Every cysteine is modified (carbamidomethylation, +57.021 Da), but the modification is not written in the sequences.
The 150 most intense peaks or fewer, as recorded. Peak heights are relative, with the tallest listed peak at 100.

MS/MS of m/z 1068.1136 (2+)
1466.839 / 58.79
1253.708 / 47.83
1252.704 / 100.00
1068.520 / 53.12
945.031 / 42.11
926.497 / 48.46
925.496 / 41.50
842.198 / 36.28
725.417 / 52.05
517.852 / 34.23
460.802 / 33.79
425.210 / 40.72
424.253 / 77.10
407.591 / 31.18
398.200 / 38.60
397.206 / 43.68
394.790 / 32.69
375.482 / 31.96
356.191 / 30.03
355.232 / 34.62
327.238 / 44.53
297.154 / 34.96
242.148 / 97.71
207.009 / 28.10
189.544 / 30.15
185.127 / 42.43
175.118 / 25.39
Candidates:
  LAGINSLTITLLAESLKSYK - 90%
Monoisotopic mass: 2134.2249 Da | Mass error: -5.7 ppm | Intensity explained: 53% | Cleavages seen: 8 of 19 | From protein: Lipid/polyisoprenoid-binding YceI-like domain-containing protein (Fjoh_1781, A5FJ05) | Measured neutral mass: 2134.213 Da
Peak assignments: 185.127: b2; 242.148: b3; 327.238: a4; 355.232: b4; 356.191: internal AGIN; 397.206: y3; 725.417: y6; 925.496: y8; 926.497: y8 isotope; 1252.704: y11; 1253.708: y11 isotope; 1466.839: y13

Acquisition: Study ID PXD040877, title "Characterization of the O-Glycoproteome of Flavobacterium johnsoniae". Sampled organism(s): Flavobacterium johnsoniae UW101. Sample conditions: strain: UW101; material: soluble fraction; extract: SDS-PAGE gel bands, trypsin digest. The proteins underwent trypsin digestion. For these measurements the instrument was Orbitrap Fusion Lumos.